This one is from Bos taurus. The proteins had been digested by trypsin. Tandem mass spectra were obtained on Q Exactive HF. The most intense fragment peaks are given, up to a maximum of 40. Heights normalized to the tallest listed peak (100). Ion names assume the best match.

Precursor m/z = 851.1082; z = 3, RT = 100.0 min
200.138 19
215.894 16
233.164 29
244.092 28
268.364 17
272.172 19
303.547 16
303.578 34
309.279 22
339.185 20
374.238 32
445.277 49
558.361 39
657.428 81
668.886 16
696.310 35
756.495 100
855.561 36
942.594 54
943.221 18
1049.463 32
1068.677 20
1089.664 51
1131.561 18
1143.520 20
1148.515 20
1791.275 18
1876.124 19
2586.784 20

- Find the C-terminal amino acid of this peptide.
  Lysine (K)

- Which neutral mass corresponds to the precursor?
  Applying (m/z − 1.00728) × 3 yields 2550.303 Da.

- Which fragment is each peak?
  NE internal at 244.092 | y3 at 374.238 | y4 at 445.277 | y5 at 558.361 | y6 at 657.428 | b11(2+) at 696.310 | y7 at 756.495 | y8 at 855.561 | y9 at 942.594 | b8 at 1049.463 | y10 at 1089.664 | b9 at 1148.515

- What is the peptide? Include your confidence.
  * KEDITM(+15.99)WEVNEAFSVVVLANIK (prob. 99%)

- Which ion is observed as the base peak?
  m/z 756.495 = y7; the last 7 residues (VVLANIK), charge 1+.

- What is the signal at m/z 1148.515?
  m/z: 1148.515 | Ion: b9 | Description: the first 9 residues (KEDITMWEV), charge 1+